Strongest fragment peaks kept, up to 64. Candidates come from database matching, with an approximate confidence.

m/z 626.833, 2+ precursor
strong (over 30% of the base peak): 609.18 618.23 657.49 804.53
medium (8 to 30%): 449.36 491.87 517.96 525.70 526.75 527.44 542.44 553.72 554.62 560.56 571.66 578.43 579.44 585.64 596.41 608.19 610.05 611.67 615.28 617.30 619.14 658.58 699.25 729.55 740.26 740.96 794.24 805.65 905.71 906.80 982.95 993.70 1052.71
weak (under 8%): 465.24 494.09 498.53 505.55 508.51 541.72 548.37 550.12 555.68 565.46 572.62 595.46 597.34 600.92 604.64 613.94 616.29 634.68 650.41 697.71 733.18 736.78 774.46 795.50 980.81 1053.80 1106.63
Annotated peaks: y(5) (560.56) | y(6) (657.49) | y(7) (804.53) | y(8) (905.71) | y(9) (1052.71) | b(4) (449.36) | b(5) (596.41) | b(9) (993.70) | b(10) (1106.63) | y(5)-H2O (542.44) | b(5)-H2O (578.43) | precursor-H2O++ (618.23) | b(5)-H2O isotope (579.44) | b(5) isotope (597.34) | y(6) isotope (658.58) | y(7) isotope (805.65) | y(8) isotope (906.80) | y(9) isotope (1053.80)
Proposed sequence: LSFTFPNGEIK
Confidence: very strong, 99%
Calculated mass: 1251.6499 Da
Bonds covered: 7 of 10
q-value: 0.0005
From protein: Outer envelope pore protein 37, chloroplastic (SELMODRAFT_145368, D8RAN9)
Protein positions: 135-145
Measured neutral mass: 1251.651 Da

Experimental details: Species: Selaginella moellendorffii. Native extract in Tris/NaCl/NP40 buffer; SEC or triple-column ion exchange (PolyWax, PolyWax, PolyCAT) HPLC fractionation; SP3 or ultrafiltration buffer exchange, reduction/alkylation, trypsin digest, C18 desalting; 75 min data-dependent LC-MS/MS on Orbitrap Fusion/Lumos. The sample: run type: fraction series; material: green tissue; extract: native protein extract, size exclusion chromatography; fraction: SEC fraction 06. Digestion enzyme: trypsin. Instrument used: Orbitrap Fusion Lumos. Fragments were measured at unit resolution, so match them within 0.5 m/z.